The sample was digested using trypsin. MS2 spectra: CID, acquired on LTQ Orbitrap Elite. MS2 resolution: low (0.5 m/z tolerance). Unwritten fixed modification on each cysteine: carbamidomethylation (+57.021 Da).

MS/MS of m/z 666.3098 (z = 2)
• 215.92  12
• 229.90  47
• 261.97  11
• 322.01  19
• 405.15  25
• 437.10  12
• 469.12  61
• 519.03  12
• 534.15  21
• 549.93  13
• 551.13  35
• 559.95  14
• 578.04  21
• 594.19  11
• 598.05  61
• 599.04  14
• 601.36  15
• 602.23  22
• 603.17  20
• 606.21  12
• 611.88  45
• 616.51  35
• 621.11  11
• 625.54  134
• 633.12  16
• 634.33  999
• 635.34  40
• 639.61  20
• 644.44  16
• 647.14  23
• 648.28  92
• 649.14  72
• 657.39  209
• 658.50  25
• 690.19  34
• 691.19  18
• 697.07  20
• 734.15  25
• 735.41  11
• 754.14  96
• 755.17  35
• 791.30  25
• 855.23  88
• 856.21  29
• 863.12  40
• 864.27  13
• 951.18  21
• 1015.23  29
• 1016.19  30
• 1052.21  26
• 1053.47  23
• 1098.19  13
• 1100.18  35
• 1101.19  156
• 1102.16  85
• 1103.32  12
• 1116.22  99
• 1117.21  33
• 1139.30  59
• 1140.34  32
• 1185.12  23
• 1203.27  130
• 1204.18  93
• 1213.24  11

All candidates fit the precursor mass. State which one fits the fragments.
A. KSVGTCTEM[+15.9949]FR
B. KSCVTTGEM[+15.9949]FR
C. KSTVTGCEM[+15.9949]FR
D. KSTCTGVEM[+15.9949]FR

Candidate D: KSTCTGVEM[+15.9949]FR.

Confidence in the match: 99%
Interpreted peaks: 657.39 = parent-18^2+ | 1203.27 = y10 | 1116.22 = y9 | 754.14 = y6 | 1204.18 = y10 M+1 | 855.23 = y7 | 598.05 = y4 | 469.12 = y3 | 1139.30 = b10-18 | 863.12 = b8 | 755.17 = y6 M+1 | 1117.21 = y9 M+1 | 1015.23 = y8 | 856.21 = y7 M+1 | 734.15 = b7 | 602.23 = y10^2+ | 578.04 = b5 | 697.07 = y5 | 322.01 = y2 | 599.04 = y4 M+1 | 864.27 = b8 M+1